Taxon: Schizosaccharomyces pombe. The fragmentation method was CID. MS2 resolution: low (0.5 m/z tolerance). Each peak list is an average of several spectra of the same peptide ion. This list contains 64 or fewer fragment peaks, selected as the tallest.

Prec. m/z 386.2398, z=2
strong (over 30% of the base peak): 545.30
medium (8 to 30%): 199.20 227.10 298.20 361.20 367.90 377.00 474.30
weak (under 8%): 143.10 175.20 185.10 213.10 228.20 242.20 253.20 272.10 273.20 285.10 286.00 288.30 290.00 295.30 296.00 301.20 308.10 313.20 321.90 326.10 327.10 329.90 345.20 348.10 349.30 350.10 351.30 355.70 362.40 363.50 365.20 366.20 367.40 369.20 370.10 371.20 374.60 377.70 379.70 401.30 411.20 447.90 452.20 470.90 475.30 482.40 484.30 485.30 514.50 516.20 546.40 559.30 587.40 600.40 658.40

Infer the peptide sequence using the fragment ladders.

The uncharged mass of the precursor at m/z 386.2398 (2+) is 770.465 Da.

From a start of water plus a proton (19.018), the y ions read from the C-terminal end:
y1 175.20: +156.18 = R
y2 290.00: +114.80 = D
y3 361.20: +71.20 = A
y4 474.30: +113.10 = L/I
y5 545.30: +71.00 = A
y6 658.40: +113.10 = L/I
Beyond the last y ion, up to the whole peptide (MH+): 113.07 = L/I

b ladder as read from the N-terminus, with a proton (1.007) as the base:
b2 227.10: +226.09 = a gap that fits E + P, or L/I + L/I (order open)
b3 298.20: +71.10 = A
b4 411.20: +113.00 = L/I
The whole peptide (MH+ - H2O) lies 342.26 above the last b ion, matching a gap that fits R + W (order open)

The peptide LLALADR is the match, with a theoretical mass of 770.465 Da. These steps cannot tell L from I.

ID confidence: 99%
Marked peaks: y1 at 175.20, a2 at 199.20, b2 at 227.10, y2 at 290.00, b3 at 298.20, y3 at 361.20, y3 isotope at 362.40, prec-18(2+) at 377.00, b4 at 411.20, y4 at 474.30, y4 isotope at 475.30, y5 at 545.30, y5 isotope at 546.40, y6 at 658.40